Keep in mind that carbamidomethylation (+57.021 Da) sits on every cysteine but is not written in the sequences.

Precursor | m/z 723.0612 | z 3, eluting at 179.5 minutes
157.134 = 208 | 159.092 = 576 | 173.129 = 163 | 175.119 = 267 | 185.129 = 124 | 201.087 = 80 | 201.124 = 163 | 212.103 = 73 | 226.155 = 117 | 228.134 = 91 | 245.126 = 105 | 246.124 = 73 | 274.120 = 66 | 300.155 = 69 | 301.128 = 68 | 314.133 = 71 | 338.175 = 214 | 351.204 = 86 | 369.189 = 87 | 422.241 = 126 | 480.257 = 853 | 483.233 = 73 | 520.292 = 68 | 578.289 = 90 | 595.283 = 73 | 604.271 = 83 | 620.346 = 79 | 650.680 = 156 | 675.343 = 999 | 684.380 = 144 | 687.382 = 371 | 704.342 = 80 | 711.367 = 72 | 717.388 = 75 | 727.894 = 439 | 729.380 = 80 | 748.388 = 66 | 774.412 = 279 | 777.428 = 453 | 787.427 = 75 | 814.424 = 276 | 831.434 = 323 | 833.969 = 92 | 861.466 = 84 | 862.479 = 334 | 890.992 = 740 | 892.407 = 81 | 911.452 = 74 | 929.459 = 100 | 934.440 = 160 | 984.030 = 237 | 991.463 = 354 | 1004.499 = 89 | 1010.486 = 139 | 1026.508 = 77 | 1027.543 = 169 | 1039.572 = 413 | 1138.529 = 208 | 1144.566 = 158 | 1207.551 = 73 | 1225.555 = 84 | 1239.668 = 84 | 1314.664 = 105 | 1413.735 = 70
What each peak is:
y1 +R 175.119
y7 814.424
y9 +PK 1039.572
y9++ 520.292
y11++ +SL 620.346
y13++ +GA 684.380
y14++ +S 727.894
y15++ +V 777.428
y16++ +L 833.969
y17++ +G 862.479
y18++ +G 890.992
y19++ +W 984.030
y20++ +S 1027.543
b2 +LS 201.124
b3-H2O 369.189
b5-H2O 483.233
a2 173.129
precursor-NH3+++ 717.388
internal PK 226.155
internal GGL 228.134
internal SW-CO 246.124
internal SW 274.120
internal WGG 301.128
immonium W 159.092
Candidate: LSWGGLVSGASLPKPSPVMQR
Est. probability: 0.99
Close rivals: none
Molecular formula: C97H159N27O27S
Calculated monoisotopic mass: 2166.1619 Da
Intensity explained: 44%
Backbone bonds with an ion: 12 of 20
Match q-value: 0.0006
Measured neutral mass: 2166.162 Da

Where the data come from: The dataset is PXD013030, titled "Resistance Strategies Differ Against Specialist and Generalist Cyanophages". Experimental condition: organism: Synechococcus; treatment: cyanophage infection. The sample was digested using trypsin. Setup: Q Exactive, HCD.